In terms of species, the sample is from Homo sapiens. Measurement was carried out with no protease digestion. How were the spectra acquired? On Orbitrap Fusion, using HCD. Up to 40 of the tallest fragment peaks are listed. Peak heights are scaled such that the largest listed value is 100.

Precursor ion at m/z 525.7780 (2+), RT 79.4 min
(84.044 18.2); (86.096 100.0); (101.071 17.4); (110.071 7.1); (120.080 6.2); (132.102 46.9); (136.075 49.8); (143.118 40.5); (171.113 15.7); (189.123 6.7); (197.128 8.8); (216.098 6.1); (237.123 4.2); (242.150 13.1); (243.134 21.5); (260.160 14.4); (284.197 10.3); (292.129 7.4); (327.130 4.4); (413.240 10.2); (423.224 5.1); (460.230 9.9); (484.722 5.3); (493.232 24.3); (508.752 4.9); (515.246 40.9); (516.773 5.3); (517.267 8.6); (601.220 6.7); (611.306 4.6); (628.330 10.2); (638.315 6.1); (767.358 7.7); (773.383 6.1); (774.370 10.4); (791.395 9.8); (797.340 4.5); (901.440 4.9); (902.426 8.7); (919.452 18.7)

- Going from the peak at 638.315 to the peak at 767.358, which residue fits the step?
  It works out to 129.043, which fits glutamate (E) (residue mass 129.043).

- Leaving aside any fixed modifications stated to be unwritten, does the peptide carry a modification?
  No, none to report.

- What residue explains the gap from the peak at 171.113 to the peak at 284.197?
  The difference is 113.084, which corresponds to leucine or isoleucine (L/I), residue mass 113.084.

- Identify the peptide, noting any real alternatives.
  GLIENTYQL
Estimated confidence: 99%
Other possibilities: none

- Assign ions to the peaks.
  84.044 (imm. E-H2O); 86.096 (imm. L/I); 101.071 (imm. Q); 132.102 (y1); 136.075 (imm. Y); 143.118 (a2); 171.113 (b2); 216.098 (int(NT)); 242.150 (y2-H2O); 243.134 (y2-NH3); 260.160 (y2); 284.197 (b3); 292.129 (int(YQ)); 413.240 (b4); 423.224 (y3); 516.773 (p-H2O²⁺); 517.267 (p-NH3²⁺); 611.306 (b6-NH3); 628.330 (b6); 638.315 (y5); 767.358 (y6); 773.383 (b7-H2O); 774.370 (b7-NH3); 791.395 (b7); 901.440 (b8-H2O); 902.426 (b8-NH3); 919.452 (b8)

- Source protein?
  RING finger protein 175 (RNF175, Q8N4F7), residues 242 to 250.